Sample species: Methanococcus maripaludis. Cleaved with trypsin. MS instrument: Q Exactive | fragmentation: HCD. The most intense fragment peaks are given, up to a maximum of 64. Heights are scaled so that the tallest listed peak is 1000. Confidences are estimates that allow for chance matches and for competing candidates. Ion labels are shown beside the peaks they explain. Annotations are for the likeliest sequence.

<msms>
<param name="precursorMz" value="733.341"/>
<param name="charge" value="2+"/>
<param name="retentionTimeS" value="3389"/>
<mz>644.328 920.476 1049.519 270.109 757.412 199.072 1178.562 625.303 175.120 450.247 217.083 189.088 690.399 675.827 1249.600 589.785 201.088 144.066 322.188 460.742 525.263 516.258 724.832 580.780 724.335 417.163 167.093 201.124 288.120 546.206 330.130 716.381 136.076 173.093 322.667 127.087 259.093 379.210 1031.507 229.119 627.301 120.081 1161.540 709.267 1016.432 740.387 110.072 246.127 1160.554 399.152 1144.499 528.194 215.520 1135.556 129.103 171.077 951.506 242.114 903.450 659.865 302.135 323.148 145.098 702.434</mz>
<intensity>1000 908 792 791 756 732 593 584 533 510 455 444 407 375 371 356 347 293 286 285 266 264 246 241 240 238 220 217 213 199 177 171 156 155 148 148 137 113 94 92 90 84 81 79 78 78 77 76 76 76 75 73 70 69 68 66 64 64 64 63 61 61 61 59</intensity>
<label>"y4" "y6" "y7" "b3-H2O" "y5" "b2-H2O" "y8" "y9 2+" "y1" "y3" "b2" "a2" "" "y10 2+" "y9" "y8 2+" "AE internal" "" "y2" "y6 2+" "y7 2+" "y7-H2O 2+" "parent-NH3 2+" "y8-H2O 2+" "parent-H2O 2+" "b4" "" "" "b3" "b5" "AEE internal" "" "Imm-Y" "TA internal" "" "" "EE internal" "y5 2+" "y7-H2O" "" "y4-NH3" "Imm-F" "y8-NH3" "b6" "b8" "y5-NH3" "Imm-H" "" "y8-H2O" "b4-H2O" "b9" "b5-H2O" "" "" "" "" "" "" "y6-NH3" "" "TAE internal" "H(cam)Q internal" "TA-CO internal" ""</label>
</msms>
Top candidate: DTAEEYLH(cam)QFR, 0.90
Elemental formula: C64H92N18O22; Calculated mass: 1464.6634 Da; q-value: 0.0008; Neutral mass: 1464.667 Da; Residues the ladder does not order: none